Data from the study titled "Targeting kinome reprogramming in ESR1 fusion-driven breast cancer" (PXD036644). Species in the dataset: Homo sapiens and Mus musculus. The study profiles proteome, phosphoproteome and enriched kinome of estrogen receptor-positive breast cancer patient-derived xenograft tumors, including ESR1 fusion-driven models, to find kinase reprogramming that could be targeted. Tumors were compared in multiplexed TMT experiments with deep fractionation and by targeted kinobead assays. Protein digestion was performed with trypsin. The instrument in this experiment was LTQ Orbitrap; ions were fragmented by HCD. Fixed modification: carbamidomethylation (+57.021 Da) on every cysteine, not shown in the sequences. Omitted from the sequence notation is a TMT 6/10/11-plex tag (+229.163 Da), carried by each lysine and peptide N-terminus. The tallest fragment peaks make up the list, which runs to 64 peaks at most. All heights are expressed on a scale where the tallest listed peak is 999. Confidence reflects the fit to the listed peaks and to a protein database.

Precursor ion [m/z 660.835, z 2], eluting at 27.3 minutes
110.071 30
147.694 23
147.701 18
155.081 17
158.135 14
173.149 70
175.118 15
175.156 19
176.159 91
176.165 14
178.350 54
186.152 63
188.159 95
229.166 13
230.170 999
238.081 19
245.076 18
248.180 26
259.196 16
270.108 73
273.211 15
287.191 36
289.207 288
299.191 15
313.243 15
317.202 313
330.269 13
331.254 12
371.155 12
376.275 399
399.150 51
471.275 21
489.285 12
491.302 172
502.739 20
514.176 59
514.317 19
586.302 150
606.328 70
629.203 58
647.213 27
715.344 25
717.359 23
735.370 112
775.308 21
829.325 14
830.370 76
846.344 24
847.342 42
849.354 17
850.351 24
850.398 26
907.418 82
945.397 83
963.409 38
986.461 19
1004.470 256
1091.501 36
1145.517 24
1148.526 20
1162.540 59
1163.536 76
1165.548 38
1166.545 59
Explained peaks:
tag ion 230.170
y1 376.275
b1 317.202
a1 289.207
y7 1004.470
y2 491.302
b4 586.302
y4 735.370
b7 945.397
y6 907.418
b6 830.370
internal PGD 270.108
y3 606.328
internal PGDED 514.176
internal PGDEDD 629.203
internal PGDE 399.150
y5 850.398
b5 715.344
y4-H2O 717.359
b3 471.275
y7++ 502.739
y7-H2O 986.461
internal DE 245.076
internal PG 155.081
Putative IDs:
- SPGDEDDK (0.99)
Modifications: only the fixed ones | Formula: C49[13C]8H91N11[15N]2O22 | Intensity explained: 73%